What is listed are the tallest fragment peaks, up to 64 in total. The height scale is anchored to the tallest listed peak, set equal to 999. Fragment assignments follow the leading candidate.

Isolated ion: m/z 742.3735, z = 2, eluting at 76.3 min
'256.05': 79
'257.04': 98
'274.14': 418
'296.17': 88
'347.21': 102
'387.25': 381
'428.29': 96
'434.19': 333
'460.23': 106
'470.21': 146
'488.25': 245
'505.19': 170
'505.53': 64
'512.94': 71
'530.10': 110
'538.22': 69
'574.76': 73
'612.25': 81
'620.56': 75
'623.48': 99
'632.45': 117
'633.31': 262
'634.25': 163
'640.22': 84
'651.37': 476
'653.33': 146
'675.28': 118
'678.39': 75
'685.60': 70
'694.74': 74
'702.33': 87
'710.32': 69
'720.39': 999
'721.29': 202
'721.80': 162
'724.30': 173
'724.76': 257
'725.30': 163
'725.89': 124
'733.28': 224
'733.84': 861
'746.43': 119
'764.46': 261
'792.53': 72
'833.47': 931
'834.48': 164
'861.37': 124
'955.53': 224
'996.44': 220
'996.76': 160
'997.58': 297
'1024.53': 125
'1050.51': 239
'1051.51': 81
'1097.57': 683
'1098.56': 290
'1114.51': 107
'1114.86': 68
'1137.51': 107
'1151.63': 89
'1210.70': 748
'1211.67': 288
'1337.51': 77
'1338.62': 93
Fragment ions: 347.21 (y3 +AEK), 434.19 (y4 +S), 505.19 (y5 +A), 720.39 (y7 +SQ), 833.47 (y8 +I), 996.44 (y9 +Y), 1097.57 (y10 +T), 1210.70 (y11 +L), 274.14 (b2 +IC[+57.0215]), 387.25 (b3 +L), 488.25 (b4 +T), 651.37 (b5 +Y), 764.46 (b6 +I), 1050.51 (b9 +SQA), 1137.51 (b10 +S), 1337.51 (b12 +AE), 702.33 (y7-H2O), 256.05 (b2-H2O), 470.21 (b4-H2O), 746.43 (b6-H2O), 460.23 (a4), 633.31 (y6 or b5-H2O), 733.28 (prec-H2O(2+)), 721.29 (y7+i), 834.48 (y8+i), 1051.51 (b9+i), 1098.56 (y10+i), 1211.67 (y11+i)
Best match: IC[+57.0215]LTYISQASAEK 99%
Mods: carbamidomethylation on C2
Molecular formula: C64H106N16O22S
Mass error: -4.3 ppm
Intensity explained: 63%
Cleavages seen: 9 of 12
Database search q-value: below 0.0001
Source protein: Uncharacterized protein (AB1Y20_016686, A0AB34IAK7)
Residues: 132-144
Species: Prymnesium parvum
Measured neutral mass: 1482.732 Da
Residues whose order the peaks leave open: I1-C2, S7-Q8, A11-E12

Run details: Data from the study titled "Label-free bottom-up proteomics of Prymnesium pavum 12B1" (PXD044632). The sample comes from Prymnesium parvum. Sample details: strain: 12B1; material: lyophilized cell pellet; extract: tryptic peptides (urea/SDS lysate). Digestion: trypsin. The instrument was Orbitrap Fusion, and the fragmentation method was CID. The fragment scans are low resolution (about ±0.5 m/z).